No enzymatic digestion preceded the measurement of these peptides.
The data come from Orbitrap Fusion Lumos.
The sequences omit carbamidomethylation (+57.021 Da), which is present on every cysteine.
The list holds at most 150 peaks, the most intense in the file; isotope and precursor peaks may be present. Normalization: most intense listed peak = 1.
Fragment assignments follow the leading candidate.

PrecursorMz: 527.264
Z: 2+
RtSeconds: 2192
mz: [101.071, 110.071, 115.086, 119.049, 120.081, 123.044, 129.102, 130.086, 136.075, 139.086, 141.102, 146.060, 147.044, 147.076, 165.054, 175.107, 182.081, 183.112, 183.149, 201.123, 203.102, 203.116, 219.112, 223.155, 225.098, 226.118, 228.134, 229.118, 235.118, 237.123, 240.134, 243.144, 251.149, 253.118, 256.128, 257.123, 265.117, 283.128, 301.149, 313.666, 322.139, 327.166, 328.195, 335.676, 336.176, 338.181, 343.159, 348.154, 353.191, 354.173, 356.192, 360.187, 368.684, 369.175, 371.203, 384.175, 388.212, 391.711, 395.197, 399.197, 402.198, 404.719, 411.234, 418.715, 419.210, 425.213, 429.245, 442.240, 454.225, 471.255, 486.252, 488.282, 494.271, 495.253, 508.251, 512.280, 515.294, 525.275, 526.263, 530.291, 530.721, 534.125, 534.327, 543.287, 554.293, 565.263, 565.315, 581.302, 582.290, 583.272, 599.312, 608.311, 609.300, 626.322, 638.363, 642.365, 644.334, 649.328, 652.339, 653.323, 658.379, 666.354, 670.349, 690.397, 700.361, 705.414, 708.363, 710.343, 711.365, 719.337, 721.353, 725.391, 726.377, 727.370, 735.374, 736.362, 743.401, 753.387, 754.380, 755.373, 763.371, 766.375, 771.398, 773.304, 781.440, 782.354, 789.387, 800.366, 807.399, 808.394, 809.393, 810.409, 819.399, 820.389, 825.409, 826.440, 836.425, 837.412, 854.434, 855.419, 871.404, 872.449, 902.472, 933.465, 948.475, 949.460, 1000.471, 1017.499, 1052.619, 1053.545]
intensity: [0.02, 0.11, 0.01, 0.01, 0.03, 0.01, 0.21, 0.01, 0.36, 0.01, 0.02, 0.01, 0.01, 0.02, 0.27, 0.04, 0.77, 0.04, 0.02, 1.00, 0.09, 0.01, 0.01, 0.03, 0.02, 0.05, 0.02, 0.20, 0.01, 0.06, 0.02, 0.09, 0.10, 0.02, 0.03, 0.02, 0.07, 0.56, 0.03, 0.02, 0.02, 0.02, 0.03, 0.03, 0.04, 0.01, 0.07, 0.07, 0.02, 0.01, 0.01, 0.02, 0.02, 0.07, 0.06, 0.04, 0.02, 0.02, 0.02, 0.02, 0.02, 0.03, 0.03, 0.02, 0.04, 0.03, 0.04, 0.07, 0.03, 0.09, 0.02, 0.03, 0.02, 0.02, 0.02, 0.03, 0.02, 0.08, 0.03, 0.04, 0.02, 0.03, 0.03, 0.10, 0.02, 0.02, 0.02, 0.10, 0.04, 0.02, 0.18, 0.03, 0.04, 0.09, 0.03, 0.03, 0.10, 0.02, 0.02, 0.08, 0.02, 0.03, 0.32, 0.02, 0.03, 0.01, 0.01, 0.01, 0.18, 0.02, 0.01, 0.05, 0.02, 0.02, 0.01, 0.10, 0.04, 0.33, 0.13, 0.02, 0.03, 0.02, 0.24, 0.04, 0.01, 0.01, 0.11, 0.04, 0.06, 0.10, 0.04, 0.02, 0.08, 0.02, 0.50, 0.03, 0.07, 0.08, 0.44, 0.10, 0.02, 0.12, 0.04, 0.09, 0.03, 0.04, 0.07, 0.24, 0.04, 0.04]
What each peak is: 101.071 (Q immonium); 136.075 (Y immonium); 175.107 (internal-TT-CO); 182.081 (y1+); 201.123 (a2+); 203.102 (internal-TT); 228.134 (internal-LN); 229.118 (b2+); 243.144 (internal-NK); 265.117 (y2-H2O+); 283.128 (y2+); 301.149 (internal-QAT); 327.166 (b6-NH3++); 328.195 (internal-KQA); 335.676 (b6++); 343.159 (b3+); 371.203 (internal-NKQ); 384.175 (y3+); 402.198 (internal-QATT); 429.245 (internal-KQAT); 442.240 (internal-NKQA); 454.225 (b4-NH3+); 471.255 (b4+); 565.263 (y5-H2O+); 581.302 (b5-H2O+); 582.290 (b5-NH3+); 583.272 (y5+); 599.312 (b5+); 652.339 (b6-H2O+); 653.323 (b6-NH3+); 670.349 (b6+); 711.365 (y6+); 743.401 (a7+); 753.387 (b7-H2O+); 771.398 (b7+); 807.399 (y7-H2O+); 825.409 (y7+); 854.434 (b8-H2O+); 855.419 (b8-NH3+); 872.449 (b8+)
Peptide call: DLNKQATTY (prob. 99%)
Calculated monoisotopic mass: 1052.5138 Da; Matched intensity: 60%; Bonds covered: 7 of 8